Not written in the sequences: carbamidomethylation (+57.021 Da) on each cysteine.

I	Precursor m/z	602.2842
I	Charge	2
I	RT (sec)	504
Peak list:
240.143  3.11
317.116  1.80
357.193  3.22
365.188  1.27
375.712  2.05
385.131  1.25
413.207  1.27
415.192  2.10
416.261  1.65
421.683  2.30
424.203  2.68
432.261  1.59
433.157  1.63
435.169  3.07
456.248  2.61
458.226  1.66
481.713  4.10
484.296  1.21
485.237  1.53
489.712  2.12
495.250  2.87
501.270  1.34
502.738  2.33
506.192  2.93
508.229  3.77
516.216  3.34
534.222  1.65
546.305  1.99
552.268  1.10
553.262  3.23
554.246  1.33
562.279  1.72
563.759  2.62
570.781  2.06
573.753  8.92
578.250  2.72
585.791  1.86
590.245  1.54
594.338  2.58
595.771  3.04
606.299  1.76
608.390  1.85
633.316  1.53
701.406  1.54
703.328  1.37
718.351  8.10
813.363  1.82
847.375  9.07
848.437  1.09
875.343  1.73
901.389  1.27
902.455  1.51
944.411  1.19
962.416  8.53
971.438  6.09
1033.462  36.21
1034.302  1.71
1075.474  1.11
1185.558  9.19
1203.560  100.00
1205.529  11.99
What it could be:
  GIADEDGNERK | 0.99
Formula: C47H78N16O21
Calculated mass: 1202.5527 Da
Error: +0.9 ppm
Intensity explained: 59%
Bonds covered: 6 of 10
From protein: TonB-dependent receptor (SAMN05444388_101576, A0A1M5GUY3)
Protein positions: 843-853
Taxon: Flavobacterium johnsoniae
Precursor neutral mass: 1202.554 Da
Identified fragments: 432.261 is y3; 546.305 is y4; 718.351 is y6; 847.375 is y7; 424.203 is y7^2; 962.416 is y8; 481.713 is y8^2; 1033.462 is y9; 415.192 is y7-18^2; 944.411 is y8-18; 508.229 is y9-18^2; 1203.560 is precursor

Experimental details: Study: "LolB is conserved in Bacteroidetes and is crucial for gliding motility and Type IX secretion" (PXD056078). Organism: Flavobacterium johnsoniae. Proteins were proteolysed with trypsin. Note that the instrument was timsTOF Pro.